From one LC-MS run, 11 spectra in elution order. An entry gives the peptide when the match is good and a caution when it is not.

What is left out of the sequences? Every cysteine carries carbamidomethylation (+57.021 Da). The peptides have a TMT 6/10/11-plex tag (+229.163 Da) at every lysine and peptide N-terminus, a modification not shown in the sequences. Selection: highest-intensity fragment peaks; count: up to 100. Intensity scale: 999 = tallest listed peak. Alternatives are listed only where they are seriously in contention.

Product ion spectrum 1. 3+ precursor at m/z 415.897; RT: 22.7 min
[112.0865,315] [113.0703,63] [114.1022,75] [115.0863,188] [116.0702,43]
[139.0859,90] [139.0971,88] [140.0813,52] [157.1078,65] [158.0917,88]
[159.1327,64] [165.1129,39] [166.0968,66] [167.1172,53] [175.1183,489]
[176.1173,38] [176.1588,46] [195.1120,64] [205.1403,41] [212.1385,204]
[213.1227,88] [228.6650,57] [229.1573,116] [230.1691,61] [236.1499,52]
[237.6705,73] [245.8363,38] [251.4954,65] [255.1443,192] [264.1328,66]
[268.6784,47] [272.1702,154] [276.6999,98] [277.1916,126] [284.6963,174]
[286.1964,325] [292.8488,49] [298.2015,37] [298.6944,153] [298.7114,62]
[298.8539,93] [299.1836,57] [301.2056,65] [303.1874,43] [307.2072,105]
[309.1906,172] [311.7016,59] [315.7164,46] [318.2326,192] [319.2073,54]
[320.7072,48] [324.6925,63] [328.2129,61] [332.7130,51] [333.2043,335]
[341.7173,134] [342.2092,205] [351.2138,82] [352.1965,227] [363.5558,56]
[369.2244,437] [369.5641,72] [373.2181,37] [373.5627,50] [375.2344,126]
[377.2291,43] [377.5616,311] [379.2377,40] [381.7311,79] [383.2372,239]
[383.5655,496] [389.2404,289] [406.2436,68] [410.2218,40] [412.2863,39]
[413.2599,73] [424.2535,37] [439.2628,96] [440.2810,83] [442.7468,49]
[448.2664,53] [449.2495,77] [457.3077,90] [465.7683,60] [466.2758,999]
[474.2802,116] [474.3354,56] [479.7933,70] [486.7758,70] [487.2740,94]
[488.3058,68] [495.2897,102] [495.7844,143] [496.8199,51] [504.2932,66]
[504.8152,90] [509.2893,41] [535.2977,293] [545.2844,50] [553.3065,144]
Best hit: ARRS(ph)PPPR
Probability correct: 99%
Explained intensity: 39% | Organism: Homo sapiens | Residues the ladder does not order: none
Identified fragments:
- y4, 466.28
- y1, 175.12
- y3, 369.22
- imm R-NH3, 112.09
- y5-H3PO4, 535.30
- precursor-H3PO4^3, 383.24
- y3-NH3, 352.20
- y2-NH3, 255.14
- y2, 272.17
- b3-NH3^2, 298.69
- b4-H3PO4^2, 341.72
- b2^2, 229.16
- b3^2, 307.21
- b2, 457.31
- y1-NH3, 158.09
- b2-NH3, 440.28
- y3-H2O, 351.21
- y4-NH3, 449.25
- b1, 301.21
- y1-H2O, 157.11
- whole tag, 230.17
- y4-H2O, 448.27
- precursor-NH3^3, 410.22
- y7-H3PO4^2, 424.25
- b3-H2O^2, 298.20

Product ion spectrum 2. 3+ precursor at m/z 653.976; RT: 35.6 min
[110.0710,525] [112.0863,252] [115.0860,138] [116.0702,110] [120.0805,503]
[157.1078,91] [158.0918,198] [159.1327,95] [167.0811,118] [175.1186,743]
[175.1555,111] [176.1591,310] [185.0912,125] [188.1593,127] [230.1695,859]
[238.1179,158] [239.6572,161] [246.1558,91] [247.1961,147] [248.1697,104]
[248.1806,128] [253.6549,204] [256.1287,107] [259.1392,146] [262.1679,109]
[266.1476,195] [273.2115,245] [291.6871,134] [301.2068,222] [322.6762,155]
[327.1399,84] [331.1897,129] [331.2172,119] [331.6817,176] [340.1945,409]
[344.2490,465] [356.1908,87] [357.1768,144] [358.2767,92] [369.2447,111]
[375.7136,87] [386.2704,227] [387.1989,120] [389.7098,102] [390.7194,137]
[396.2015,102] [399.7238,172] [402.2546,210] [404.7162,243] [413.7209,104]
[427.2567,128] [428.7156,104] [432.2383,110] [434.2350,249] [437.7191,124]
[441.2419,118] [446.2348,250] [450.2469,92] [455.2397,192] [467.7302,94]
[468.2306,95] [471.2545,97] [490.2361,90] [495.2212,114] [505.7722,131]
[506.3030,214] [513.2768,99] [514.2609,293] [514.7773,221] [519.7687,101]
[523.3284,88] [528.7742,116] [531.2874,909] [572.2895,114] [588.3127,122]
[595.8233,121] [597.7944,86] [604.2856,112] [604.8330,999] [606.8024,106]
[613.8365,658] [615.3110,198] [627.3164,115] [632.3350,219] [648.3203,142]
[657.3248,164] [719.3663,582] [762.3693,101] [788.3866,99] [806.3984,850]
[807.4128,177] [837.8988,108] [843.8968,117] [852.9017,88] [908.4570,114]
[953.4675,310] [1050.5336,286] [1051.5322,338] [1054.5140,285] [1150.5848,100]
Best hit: RHSS(ph)ETFSSTPSATR
Probability correct: 80%
Could also be: RHS(ph)SETFSSTPSATR, 15%
Organism: Homo sapiens
Identified fragments for the first candidate:
- y5, 531.29
- whole tag, 230.17
- y8, 806.40
- y1, 175.12
- y7, 719.37
- imm H, 110.07
- imm F, 120.08
- b4-H3PO4^2, 340.19
- y9, 953.47
- y5-NH3, 514.26
- y10, 1054.51
- imm R-NH3, 112.09
- y4, 434.24
- b5-H3PO4^2, 404.72
- b1, 386.27
- y6, 632.34
- b2-NH3, 506.30
- b2-NH3^2, 253.65
- y6-NH3, 615.31
- y1-NH3, 158.09
- y5^2, 266.15
- b6-H3PO4^2, 455.24
- PSA-H2O internal, 238.12
- y2-NH3, 259.14
- TPSA internal, 357.18
- PS internal, 185.09
- PS-H2O internal, 167.08
- b7-H3PO4^2, 528.77
- b6-H2O^2, 495.22
- b8-H3PO4^2, 572.29
- b2^2, 262.17
- PSA internal, 256.13
- y8-H2O, 788.39
- y5-H2O, 513.28
- y9-H2O^2, 468.23
- a1, 358.28
- y1-H2O, 157.11
- b2, 523.33

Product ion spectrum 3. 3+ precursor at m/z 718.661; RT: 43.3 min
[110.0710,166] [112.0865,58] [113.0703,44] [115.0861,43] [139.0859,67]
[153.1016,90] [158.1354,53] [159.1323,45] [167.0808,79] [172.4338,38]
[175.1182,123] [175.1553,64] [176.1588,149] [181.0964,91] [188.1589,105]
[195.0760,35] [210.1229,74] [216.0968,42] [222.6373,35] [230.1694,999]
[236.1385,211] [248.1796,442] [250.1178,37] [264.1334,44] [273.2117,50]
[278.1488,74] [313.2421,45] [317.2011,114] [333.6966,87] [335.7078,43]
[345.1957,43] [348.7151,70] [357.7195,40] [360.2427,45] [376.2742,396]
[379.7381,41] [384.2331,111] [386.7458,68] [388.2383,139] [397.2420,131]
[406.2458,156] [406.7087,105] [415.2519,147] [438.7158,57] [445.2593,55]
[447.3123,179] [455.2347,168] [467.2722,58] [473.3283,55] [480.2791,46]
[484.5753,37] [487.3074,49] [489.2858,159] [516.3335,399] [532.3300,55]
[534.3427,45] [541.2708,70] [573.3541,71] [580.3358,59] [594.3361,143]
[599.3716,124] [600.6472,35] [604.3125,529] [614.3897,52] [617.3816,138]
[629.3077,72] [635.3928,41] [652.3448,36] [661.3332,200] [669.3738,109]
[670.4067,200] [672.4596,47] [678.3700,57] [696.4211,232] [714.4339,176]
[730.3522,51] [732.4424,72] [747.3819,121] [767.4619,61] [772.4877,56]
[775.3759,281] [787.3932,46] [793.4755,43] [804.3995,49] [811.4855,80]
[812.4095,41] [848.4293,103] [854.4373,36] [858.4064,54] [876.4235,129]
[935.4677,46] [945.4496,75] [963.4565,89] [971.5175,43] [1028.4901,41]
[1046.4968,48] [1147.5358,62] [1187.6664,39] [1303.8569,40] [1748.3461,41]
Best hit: SATDGNTSTT(ph)PPT(ph)SAK
Probability correct: 45%
Could also be: SATDGNTSTT(ph)PPTS(ph)AK, 25%; SATDGNTST(ph)TPPT(ph)SAK, 15%; SATDGNTST(ph)TPPTS(ph)AK, 10%
Organism: Homo sapiens
Identified fragments for the first candidate:
- whole tag, 230.17
- b4, 604.31
- y3-H2O, 516.33
- y1, 376.27
- b6, 775.38
- b5, 661.33
- y2, 447.31
- y5-H3PO4, 714.43
- y6^2, 455.23
- b3, 489.29
- y6-H3PO4^2, 406.25
- b2, 388.24
- y4-H3PO4, 617.38
- b7, 876.42
- a6, 747.38
- b1, 317.20
- y5^2, 406.71
- a7, 848.43
- b8, 963.46
- y6-H3PO4, 811.49
- b8-H2O, 945.45
- b10-H3PO4, 1147.54
- b7-H2O, 858.41
- b9-H2O, 1046.50
- a2, 360.24
- y3, 534.34
- y5, 812.41
- y5-H3PO4^2, 357.72

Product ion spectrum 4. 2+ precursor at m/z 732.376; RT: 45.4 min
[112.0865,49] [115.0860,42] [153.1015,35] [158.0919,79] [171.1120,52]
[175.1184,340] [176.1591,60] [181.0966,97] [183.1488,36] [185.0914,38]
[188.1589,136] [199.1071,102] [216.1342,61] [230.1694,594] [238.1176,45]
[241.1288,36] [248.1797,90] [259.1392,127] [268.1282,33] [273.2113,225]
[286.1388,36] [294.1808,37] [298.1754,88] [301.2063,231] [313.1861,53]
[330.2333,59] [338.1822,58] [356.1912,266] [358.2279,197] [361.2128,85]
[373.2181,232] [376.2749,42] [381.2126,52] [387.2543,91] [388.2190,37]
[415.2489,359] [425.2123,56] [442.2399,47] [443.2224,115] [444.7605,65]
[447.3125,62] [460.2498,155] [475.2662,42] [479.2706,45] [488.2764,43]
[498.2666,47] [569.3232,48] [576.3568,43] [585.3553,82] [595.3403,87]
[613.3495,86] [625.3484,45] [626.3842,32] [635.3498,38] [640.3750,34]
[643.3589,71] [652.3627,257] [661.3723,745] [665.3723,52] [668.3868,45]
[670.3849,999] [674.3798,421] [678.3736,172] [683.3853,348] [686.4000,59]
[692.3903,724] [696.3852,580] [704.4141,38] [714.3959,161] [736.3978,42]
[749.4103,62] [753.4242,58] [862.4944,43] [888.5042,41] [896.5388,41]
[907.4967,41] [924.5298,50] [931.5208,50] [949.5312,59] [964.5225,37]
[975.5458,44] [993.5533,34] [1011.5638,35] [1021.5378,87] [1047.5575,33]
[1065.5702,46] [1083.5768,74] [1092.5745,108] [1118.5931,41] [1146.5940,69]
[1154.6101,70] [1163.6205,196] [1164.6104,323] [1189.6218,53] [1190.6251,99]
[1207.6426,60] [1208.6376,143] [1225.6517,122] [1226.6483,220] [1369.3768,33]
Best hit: AGGPTT(ph)PLSPTR
Probability correct: 98%
Explained intensity: 45% | Organism: Homo sapiens | Residues the ladder does not order: P4-T5, P7-L8, P10-T11
Identified fragments:
- y6, 670.38
- whole tag, 230.17
- b6-H3PO4, 696.39
- b3, 415.25
- precursor-H3PO4^2, 683.39
- y1, 175.12
- y3-NH3, 356.19
- y3, 373.22
- b1, 301.21
- a1, 273.21
- b2, 358.23
- y4, 460.25
- y2-NH3, 259.14
- y4-NH3, 443.22
- a3, 387.25
- PLS internal, 298.18
- b5-H2O, 595.34
- b5, 613.35
- a5, 585.36
- y1-NH3, 158.09
- a2, 330.23
- y7-H3PO4, 753.42
- imm R-NH3, 112.09
- y4-H2O, 442.24
- y11-H3PO4, 1065.57
- SPT internal, 286.14
- b9-H3PO4, 993.55
- SPT-H2O internal, 268.13

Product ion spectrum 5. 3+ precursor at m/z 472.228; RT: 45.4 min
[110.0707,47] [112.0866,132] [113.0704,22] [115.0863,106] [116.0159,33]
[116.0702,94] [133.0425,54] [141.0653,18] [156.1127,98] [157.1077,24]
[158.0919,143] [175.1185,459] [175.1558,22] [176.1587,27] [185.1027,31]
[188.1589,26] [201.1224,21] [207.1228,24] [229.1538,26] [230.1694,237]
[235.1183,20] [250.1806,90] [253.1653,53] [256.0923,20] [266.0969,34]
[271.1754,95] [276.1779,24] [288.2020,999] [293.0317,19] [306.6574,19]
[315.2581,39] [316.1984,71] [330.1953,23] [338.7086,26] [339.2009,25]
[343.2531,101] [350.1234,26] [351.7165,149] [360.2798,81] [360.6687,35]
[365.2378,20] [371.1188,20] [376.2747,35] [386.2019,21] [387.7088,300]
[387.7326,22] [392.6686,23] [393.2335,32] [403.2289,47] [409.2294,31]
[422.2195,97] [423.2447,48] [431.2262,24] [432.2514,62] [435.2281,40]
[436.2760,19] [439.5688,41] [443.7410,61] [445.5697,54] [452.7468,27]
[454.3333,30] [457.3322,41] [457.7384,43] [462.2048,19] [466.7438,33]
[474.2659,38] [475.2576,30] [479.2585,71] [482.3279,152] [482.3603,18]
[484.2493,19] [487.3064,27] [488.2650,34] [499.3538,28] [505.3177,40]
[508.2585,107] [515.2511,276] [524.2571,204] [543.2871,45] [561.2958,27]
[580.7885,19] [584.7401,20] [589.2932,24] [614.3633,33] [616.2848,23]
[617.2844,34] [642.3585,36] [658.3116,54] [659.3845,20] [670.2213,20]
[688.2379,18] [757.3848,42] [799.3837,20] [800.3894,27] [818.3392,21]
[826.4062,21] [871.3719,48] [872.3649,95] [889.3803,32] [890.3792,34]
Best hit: LRCDS(ph)ADLR
Probability correct: 99%
Explained intensity: 56% | Organism: Homo sapiens | Residues the ladder does not order: none
Identified fragments:
- y2, 288.20
- y1, 175.12
- b4^2, 387.71
- b7-H3PO4^2, 515.25
- whole tag, 230.17
- b2-NH3, 482.33
- y1-NH3, 158.09
- imm R-NH3, 112.09
- b1, 343.25
- b5-H3PO4^2, 422.22
- y2-NH3, 271.18
- b2^2, 250.18
- imm C(cam), 133.04
- y6-H3PO4, 658.31
- y3, 403.23
- y5-H3PO4, 543.29
- b6-H3PO4^2, 457.74
- b4-NH3, 757.38
- precursor-H3PO4^3, 439.57
- a1, 315.26
- y4, 474.27
- b3-NH3, 642.36
- b2, 499.35
- y1-H2O, 157.11
- b3^2, 330.20
- y7-H3PO4, 818.34
- y3-NH3, 386.20
- b3, 659.38
- b5-H2O^2, 462.20

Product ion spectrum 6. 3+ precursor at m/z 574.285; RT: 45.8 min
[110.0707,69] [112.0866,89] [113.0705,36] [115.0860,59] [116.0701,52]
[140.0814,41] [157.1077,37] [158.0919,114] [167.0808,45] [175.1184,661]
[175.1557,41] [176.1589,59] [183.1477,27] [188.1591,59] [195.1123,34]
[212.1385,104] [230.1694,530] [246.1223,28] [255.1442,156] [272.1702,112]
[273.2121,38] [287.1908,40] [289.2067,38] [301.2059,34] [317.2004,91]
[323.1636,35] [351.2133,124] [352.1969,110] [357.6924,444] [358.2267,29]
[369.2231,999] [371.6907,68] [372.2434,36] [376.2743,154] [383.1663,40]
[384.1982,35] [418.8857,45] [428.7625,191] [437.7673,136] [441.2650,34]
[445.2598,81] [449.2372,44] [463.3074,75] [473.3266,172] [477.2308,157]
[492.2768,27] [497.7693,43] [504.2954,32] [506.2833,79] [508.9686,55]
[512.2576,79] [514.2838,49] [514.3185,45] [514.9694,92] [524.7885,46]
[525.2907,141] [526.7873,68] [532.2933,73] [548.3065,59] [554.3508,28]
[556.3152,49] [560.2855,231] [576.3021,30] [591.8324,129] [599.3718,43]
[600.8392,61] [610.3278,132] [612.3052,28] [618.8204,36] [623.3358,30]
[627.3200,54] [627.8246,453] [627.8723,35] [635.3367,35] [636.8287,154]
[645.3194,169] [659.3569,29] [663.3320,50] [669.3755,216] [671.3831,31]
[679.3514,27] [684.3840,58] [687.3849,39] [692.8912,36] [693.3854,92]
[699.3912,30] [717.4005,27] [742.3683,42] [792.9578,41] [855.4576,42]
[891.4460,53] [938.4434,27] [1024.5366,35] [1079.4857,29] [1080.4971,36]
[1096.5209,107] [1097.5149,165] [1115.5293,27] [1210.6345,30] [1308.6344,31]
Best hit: SCVS(ph)PLRQDPPR
Probability correct: 99%
Explained intensity: 45% | Organism: Homo sapiens | Residues the ladder does not order: S4-R7, Q8-D9
Identified fragments:
- y3, 369.22
- y1, 175.12
- whole tag, 230.17
- b9-H3PO4^2, 627.82
- b4-H3PO4, 645.32
- b2, 477.23
- y2-NH3, 255.14
- PLRQD internal, 610.33
- y3-H2O, 351.21
- y1-NH3, 158.09
- y2, 272.17
- y3-NH3, 352.20
- b1, 317.20
- imm R-NH3, 112.09
- b7-H3PO4^2, 506.28
- a3, 548.31
- a2, 449.24
- b5-H3PO4, 742.37
- b6-H3PO4, 855.46
- a1, 289.21
- y1-H2O, 157.11
- b3, 576.30
- y5, 612.31

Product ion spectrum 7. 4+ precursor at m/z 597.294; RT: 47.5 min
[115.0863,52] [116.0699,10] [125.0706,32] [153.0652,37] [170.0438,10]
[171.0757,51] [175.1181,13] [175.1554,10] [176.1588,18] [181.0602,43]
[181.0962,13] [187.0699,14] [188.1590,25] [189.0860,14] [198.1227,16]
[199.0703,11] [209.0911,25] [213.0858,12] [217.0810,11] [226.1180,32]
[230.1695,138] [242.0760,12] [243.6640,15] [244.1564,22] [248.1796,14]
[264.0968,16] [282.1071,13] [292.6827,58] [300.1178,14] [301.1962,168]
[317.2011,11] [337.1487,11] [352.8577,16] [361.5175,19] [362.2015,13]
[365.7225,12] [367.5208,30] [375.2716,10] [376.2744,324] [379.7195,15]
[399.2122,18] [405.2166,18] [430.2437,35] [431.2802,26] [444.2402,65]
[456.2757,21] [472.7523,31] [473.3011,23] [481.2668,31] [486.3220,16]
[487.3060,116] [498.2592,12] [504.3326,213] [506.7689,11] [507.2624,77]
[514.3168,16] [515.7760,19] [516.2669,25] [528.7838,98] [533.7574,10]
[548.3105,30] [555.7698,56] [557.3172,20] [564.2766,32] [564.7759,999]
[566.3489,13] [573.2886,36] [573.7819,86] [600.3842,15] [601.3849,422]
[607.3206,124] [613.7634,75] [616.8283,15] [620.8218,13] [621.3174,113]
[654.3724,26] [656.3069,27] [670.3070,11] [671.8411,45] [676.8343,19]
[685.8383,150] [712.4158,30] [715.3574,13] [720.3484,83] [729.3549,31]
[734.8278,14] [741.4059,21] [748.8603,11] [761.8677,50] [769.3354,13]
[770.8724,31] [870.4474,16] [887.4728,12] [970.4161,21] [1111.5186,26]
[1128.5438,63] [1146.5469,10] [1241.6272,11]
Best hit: SRPTSEGS(ph)DIESTEPQK
Probability correct: 99%
Explained intensity: 68% | Organism: Homo sapiens | Residues the ladder does not order: P3-S5, S8-D9, S12-E14
Identified fragments:
- b9-H3PO4^2, 564.78
- y3, 601.38
- y1, 376.27
- y2, 504.33
- y3^2, 301.20
- b11-H3PO4^2, 685.84
- whole tag, 230.17
- y2-NH3, 487.31
- b10-H3PO4^2, 621.32
- b8-H3PO4^2, 507.26
- b9^2, 613.76
- b6^2, 444.24
- b9-H3PO4, 1128.54
- y3-NH3^2, 292.68
- TS-H2O internal, 171.08
- PQ internal, 226.12
- b12-H3PO4^2, 729.35
- b7^2, 472.75
- y4-H2O, 712.42
- b4-NH3, 654.37
- b2, 473.30
- y2-NH3^2, 244.16
- b5-NH3, 741.41
- b2-NH3, 456.28
- PQ-CO internal, 198.12
- y2-H2O, 486.32
- b6-NH3, 870.45
- b5^2, 379.72
- TS internal, 189.09
- EG internal, 187.07
- b11^2, 734.83
- b12-H2O^2, 769.34
- b6, 887.47
- b1, 317.20
- SE internal, 217.08
- b10-H3PO4, 1241.63
- SE-H2O internal, 199.07
- b10^2, 670.31

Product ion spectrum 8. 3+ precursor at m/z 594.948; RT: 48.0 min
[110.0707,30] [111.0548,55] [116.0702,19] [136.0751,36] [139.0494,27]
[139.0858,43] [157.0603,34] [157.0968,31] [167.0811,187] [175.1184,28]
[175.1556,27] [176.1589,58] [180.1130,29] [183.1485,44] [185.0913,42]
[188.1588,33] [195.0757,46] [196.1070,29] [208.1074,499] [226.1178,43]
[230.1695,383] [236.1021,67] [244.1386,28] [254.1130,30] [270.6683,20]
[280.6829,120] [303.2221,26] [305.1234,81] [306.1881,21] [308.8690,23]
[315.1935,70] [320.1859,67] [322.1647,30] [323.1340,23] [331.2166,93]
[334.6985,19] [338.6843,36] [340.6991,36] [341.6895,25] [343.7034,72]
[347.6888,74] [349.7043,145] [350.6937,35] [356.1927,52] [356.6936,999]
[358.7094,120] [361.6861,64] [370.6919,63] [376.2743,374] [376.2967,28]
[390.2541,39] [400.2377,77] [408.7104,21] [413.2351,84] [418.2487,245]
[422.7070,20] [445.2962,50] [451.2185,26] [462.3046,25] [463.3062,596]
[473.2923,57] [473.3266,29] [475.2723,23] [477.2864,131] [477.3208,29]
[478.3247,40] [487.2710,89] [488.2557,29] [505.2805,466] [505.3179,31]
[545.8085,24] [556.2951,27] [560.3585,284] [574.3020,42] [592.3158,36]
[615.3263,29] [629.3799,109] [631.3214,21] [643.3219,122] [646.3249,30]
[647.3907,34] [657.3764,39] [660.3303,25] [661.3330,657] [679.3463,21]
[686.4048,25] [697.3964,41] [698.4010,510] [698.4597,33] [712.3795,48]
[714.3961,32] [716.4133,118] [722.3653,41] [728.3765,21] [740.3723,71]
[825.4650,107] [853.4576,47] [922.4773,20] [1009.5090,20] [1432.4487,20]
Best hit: TSSSS(ph)PLSS(ph)PSK
Probability correct: 70%
Could also be: TSSSS(ph)PLS(ph)SPSK, 25%
Organism: Homo sapiens
Identified fragments for the first candidate:
- b5-H3PO4, 661.33
- y2, 463.31
- b3, 505.28
- whole tag, 230.17
- y1, 376.27
- y3, 560.36
- b2, 418.25
- PS-H2O internal, 167.08
- a3, 477.29
- y3^2, 280.68
- y5-H3PO4^2, 358.71
- y5-H3PO4, 716.41
- y4-H3PO4, 629.38
- b1, 331.22
- b3-H2O, 487.27
- b2-H2O, 400.24
- y4-H3PO4^2, 315.19
- y2-H2O, 445.30
- b4-H2O, 574.30
- PS internal, 185.09
- a2, 390.25
- b4, 592.32
- PS-CO internal, 157.10
- a1, 303.22

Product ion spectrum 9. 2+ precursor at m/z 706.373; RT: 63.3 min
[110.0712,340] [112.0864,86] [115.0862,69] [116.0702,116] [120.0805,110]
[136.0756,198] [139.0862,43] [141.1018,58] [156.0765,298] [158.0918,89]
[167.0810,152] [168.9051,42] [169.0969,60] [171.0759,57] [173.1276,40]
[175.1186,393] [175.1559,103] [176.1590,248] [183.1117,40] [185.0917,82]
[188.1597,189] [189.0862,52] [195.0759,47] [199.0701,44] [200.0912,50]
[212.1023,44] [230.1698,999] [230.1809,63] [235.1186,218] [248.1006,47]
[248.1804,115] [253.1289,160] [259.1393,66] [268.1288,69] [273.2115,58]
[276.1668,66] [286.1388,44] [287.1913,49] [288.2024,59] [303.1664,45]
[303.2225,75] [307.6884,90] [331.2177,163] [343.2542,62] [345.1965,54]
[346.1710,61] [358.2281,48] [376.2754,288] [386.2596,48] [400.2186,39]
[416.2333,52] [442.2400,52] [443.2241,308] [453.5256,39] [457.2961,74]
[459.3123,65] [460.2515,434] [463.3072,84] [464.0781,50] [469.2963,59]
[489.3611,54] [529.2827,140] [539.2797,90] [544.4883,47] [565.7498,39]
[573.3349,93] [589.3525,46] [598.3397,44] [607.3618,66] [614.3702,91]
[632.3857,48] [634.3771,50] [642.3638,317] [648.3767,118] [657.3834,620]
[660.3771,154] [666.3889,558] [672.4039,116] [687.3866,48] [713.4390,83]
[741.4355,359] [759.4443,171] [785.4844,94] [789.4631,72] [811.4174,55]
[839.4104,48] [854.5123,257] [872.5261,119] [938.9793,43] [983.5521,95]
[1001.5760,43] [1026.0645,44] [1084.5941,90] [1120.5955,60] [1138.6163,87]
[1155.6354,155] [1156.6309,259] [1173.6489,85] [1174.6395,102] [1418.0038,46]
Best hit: TES(ph)LVIPSTR
Probability correct: 90%
Could also be: T(ph)ESLVIPSTR, 5%
Explained intensity: 38% | Organism: Homo sapiens | Residues the ladder does not order: E2-S3, I6-S8
Identified fragments for the first candidate:
- whole tag, 230.17
- precursor-H3PO4^2, 657.38
- y1, 175.12
- b5-H3PO4, 741.44
- b4-H3PO4, 642.36
- y4-NH3, 443.22
- b6-H3PO4, 854.51
- b1, 331.22
- b3-H3PO4, 529.28
- y6, 672.40
- y9-H3PO4, 983.55
- y7, 785.48
- y5, 573.33
- y1-NH3, 158.09
- imm R-NH3, 112.09
- a1, 303.22
- PST-H2O internal, 268.13
- y2-NH3, 259.14
- y2, 276.17
- y3-NH3, 346.17
- a5, 811.42
- y4-H2O, 442.24
- b5, 839.41
- PST internal, 286.14

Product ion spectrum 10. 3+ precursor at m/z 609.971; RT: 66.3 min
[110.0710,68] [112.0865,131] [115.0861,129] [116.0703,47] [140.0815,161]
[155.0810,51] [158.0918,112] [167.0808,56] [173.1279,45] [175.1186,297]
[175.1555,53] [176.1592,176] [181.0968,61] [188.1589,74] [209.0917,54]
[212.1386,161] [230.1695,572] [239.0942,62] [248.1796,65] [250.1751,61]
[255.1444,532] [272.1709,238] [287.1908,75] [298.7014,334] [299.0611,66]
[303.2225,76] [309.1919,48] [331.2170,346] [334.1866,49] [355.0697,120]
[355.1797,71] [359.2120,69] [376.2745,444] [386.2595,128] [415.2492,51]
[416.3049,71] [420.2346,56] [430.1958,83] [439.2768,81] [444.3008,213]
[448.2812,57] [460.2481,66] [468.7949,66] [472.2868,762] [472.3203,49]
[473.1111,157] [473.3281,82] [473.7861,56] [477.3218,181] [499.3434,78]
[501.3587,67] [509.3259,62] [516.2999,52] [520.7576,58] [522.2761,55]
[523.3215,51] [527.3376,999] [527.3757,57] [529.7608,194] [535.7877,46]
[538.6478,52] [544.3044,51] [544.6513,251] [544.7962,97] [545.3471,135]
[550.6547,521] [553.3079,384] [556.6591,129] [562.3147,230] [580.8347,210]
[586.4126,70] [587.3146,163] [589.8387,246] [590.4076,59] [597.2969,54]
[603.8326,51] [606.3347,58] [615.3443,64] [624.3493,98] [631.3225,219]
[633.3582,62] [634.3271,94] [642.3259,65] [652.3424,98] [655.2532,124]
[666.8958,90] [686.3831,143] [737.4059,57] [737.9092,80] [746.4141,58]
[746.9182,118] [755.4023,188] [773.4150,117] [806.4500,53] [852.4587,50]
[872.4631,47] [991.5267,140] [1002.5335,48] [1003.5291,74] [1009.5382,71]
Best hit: TLT(ph)PPRS(ph)VDSLPR
Probability correct: 99%
Explained intensity: 39% | Organism: Homo sapiens | Residues the ladder does not order: T3-S7, S10-L11
Identified fragments:
- b3-H3PO4, 527.34
- y4, 472.29
- whole tag, 230.17
- y2-NH3, 255.14
- y10-H3PO4^2, 553.31
- b1, 331.22
- y1, 175.12
- y2, 272.17
- b2, 444.30
- y7-H3PO4, 755.40
- y5, 587.31
- y6, 686.38
- imm R-NH3, 112.09
- y1-NH3, 158.09
- b6-H3PO4^2, 439.28
- a1, 303.22
- a2, 416.30

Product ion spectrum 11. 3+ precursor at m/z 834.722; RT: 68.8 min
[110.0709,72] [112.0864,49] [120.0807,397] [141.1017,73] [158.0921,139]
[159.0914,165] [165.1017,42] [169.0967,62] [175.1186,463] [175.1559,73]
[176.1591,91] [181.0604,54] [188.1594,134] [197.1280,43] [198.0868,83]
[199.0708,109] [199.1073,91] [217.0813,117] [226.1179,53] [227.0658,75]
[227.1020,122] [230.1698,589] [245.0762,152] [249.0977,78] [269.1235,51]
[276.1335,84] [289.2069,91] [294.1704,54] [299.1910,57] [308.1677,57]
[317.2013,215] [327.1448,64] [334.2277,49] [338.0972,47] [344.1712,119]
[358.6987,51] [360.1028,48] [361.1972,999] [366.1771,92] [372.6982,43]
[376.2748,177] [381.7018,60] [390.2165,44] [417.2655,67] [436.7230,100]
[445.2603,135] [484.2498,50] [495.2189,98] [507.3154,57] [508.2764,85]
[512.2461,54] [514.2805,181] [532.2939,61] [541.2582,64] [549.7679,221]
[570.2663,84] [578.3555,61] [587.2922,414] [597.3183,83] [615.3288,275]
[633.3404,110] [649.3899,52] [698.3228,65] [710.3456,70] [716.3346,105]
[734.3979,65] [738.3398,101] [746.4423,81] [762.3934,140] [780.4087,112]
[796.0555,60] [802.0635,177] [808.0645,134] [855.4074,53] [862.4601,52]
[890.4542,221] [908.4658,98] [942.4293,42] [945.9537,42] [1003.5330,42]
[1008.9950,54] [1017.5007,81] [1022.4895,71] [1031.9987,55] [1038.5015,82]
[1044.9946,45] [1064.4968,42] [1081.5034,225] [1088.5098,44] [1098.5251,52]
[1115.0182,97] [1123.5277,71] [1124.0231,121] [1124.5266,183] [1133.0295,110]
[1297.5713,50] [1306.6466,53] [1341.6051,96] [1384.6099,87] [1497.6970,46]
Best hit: SQST(ph)FQLSSEPEREPEWR
Probability correct: 35%
Could also be: SQSTFQLS(ph)SEPEREPEWR, 35%; SQS(ph)TFQLSSEPEREPEWR, 20%; SQSTFQLSS(ph)EPEREPEWR, 5%
Organism: Homo sapiens
Identified fragments for the first candidate:
- y2, 361.20
- whole tag, 230.17
- y1, 175.12
- y4, 587.29
- imm F, 120.08
- b4-H3PO4, 615.33
- y8-NH3, 1081.50
- b6-H3PO4, 890.45
- y8^2, 549.77
- b1, 317.20
- b3-H2O, 514.28
- precursor-H3PO4^3, 802.06
- imm W, 159.09
- b5-H3PO4, 762.39
- y1-NH3, 158.09
- b2, 445.26
- EP internal, 227.10
- y2-NH3, 344.17
- SE internal, 217.08
- SE-H2O internal, 199.07
- y5, 716.33
- PEREPE internal, 738.34
- y6^2, 436.72
- a1, 289.21
- EP-CO internal, 199.11
- y11-NH3, 1384.61
- FQ internal, 276.13
- y4-NH3, 570.27
- b16-H3PO4^2, 1022.49
- a2, 417.27
- y5-H2O, 698.32
- y8-NH3^2, 541.26
- b3, 532.29
- EPER internal, 512.25
- y6-NH3, 855.41
- b10-H3PO4, 1306.65
- y8, 1098.53
- y10-NH3, 1297.57
- imm R-NH3, 112.09
- y12-NH3, 1497.70
- b7-H3PO4, 1003.53

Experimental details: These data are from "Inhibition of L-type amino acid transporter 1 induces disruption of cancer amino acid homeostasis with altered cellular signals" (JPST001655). In terms of species, the sample is from Homo sapiens. Phosphoproteomics of three human biliary tract cancer cell lines treated briefly with the LAT1 inhibitor JPH203 versus untreated controls. Cells were treated for 15 or 30 minutes to find immediate phosphorylation signaling changes. Experimental condition: material: biliary tract cancer cells; strain: KKU-055; time: 30 min; extract: Fe(III)-IMAC phosphopeptide enrichment. The protein sample was treated with trypsin for digestion. Spectra from Q Exactive.